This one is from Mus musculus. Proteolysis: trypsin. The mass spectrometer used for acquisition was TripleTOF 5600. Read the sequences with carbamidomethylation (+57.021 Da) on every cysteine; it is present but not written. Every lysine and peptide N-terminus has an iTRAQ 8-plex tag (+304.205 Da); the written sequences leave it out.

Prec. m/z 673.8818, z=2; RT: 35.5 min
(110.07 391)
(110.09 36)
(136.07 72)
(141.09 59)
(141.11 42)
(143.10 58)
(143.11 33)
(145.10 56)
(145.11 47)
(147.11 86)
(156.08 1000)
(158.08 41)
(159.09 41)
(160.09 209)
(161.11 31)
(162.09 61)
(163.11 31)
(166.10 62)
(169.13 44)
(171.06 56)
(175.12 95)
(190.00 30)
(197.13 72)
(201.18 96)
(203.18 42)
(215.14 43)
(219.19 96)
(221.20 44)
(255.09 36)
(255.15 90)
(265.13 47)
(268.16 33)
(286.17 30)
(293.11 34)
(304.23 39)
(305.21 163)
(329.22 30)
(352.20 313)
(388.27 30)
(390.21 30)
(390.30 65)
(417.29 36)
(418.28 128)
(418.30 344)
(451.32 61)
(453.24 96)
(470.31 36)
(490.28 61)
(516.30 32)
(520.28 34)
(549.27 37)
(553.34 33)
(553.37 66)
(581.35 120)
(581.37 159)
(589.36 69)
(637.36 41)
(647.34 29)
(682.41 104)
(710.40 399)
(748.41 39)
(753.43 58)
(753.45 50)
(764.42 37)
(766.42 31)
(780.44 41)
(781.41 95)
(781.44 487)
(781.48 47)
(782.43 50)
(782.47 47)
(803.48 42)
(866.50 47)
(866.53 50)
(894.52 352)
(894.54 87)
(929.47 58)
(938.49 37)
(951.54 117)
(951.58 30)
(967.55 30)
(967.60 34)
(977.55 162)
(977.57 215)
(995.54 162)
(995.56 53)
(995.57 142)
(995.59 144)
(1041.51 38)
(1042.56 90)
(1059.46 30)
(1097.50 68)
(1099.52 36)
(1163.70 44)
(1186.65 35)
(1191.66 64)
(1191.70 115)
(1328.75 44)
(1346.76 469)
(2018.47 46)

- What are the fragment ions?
  y1 (156.08), b4 (781.44), p (1346.76), b3 (710.40), immonium H (110.07), b5 (894.52), b1 (418.30), y3 (352.20), b6-H2O (977.57), b6 (995.57), b2 (581.35), b8 (1191.70), a3 (682.41), y4 (453.24), y2 (255.15), immonium Y (136.07), internal-PV (197.13), a2 (553.37), a1 (390.30), y8 (929.47), a5 (866.53), a8 (1163.70), internal-PV-CO (169.13), internal-LT (215.14), y6 (637.36), y7-H2O (748.41), internal-YE (293.11), y7 (766.42), internal-ALT (286.17)

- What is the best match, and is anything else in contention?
  LYEALTPVH (0.99)

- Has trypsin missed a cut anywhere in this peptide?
  Missed sites: 0.

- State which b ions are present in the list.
  b1, b2, b3, b4, b5, b6 and b8.

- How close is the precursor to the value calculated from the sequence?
  Calc. m/z 673.8847, error -4.3 ppm.